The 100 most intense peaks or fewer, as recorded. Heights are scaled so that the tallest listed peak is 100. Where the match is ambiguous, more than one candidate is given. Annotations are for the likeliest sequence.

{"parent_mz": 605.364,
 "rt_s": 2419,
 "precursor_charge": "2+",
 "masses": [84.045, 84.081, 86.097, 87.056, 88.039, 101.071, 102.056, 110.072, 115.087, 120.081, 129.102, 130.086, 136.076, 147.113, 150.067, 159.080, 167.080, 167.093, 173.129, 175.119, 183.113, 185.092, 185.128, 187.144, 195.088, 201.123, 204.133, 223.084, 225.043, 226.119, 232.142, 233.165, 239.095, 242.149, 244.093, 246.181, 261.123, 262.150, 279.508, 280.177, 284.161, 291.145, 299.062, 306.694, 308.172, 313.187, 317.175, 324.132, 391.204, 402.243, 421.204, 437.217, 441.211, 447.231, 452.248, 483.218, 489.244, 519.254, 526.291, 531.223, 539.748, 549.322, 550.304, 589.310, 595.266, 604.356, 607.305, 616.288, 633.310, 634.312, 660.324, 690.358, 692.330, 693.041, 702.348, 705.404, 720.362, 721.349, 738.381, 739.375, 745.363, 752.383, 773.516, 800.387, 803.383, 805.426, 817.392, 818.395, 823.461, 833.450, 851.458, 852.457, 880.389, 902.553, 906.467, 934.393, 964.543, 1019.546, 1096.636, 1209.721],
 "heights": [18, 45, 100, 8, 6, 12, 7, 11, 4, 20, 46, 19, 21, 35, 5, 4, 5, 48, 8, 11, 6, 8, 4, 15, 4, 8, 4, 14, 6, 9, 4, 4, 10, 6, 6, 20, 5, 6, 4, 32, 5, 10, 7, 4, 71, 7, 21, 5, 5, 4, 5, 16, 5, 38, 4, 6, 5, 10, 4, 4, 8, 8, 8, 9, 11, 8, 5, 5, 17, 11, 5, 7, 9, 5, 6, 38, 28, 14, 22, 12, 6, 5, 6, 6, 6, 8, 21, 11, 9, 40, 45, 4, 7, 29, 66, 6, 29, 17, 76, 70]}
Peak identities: 147.113 = y1, 246.181 = y2, 773.516 = y7, 902.553 = y8, 1096.636 = y9, 308.172 = b2, 437.217 = b3, 550.304 = b4, 738.381 = b6, 851.458 = b7, 964.543 = b8, 129.102 = y1-H2O, 130.086 = y1-NH3, 317.175 = b5-H2O++, 720.362 = b6-H2O, 833.450 = b7-H2O, 280.177 = a2, 1209.721 = precursor, 84.045 = imm(E-H2O), 84.081 = imm(K-NH3), 86.097 = imm(L/I), 102.056 = imm(E), 110.072 = imm(H), 852.457 = b7 13C
Top candidate: IH(+57.02)ELTSLIVK - fairly confident
PTMs: carbamidomethylation on H2; Calculated monoisotopic mass: 1208.7129 Da; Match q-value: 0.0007; From protein: Small ribosomal subunit protein uS3 (RPS3, A0A1D8PSV5); Protein positions: 67-76; Taxon: Candida albicans; Observed mass: 1208.713 Da; Order not fixed by the main ion series: T5-S6

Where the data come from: The sample analysed here came from Candida albicans. Recorded for this sample: strain: T0; genotype: wild type; material: cells; medium: YPD; time: exponential phase (OD 1.0-1.5). Peptides were produced with trypsin as the protease. The data come from Q Exactive.